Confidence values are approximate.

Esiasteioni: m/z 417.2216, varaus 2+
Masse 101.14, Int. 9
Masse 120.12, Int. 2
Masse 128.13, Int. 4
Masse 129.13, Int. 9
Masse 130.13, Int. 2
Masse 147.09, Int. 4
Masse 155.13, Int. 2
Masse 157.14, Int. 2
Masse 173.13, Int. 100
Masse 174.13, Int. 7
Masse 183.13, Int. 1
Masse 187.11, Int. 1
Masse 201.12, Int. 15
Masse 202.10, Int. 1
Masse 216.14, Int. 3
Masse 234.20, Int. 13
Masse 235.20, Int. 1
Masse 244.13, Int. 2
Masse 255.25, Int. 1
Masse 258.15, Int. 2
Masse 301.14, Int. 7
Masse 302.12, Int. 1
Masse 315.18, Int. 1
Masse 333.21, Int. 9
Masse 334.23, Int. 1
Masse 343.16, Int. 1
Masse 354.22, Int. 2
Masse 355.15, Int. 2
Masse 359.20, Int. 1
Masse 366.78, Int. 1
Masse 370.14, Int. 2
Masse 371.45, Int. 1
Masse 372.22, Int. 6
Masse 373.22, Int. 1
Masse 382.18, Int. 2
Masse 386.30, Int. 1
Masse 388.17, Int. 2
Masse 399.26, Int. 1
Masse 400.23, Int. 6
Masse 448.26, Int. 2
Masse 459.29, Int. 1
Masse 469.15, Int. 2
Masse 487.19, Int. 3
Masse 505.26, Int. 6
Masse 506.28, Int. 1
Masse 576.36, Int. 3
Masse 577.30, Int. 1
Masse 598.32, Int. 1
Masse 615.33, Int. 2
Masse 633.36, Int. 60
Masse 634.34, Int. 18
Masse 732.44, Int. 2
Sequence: TVGAGN(deam)VSK
Chance of being right: 0.99
Monoisotopic mass: 832.4290 Da; Precursor error: -0.5 ppm; Explained intensity: 77%; Backbone bonds with an ion: 6 of 8; Protein match: Elongation factor Tu (tuf, B8I5N8); Residues: 389-397; Organism: Ruminiclostridium cellulolyticum; Neutral mass: 832.429 Da
Fragment ions: 147.09 -> y1, 234.20 -> y2, 333.21 -> y3, 505.26 -> y5, 576.36 -> y6, 633.36 -> y7, 201.12 -> b2, 258.15 -> b3, 129.13 -> y1-H2O, 216.14 -> y2-H2O, 487.19 -> y5-H2O, 615.33 -> y7-H2O, 173.13 -> a2, 301.14 -> a4, 506.28 -> y5 iso1, 577.30 -> y6 iso1, 634.34 -> y7 iso1

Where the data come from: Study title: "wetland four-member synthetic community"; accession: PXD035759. The sample: organism: Ruminiclostridium cellulolyticum + Desulfovibrio vulgaris + Methanospirillum hungatei + Methanosaeta concilii; strain: H10 + Hildenborough + JF-1 + GP6; material: cells (quad-culture cell pellet); medium: modified VM medium with 10 g/L cellulose. Proteins were cut into peptides with trypsin. How were the spectra acquired? On LTQ Orbitrap Elite, using HCD. Fragment masses are of low resolution, good to about 0.5 m/z.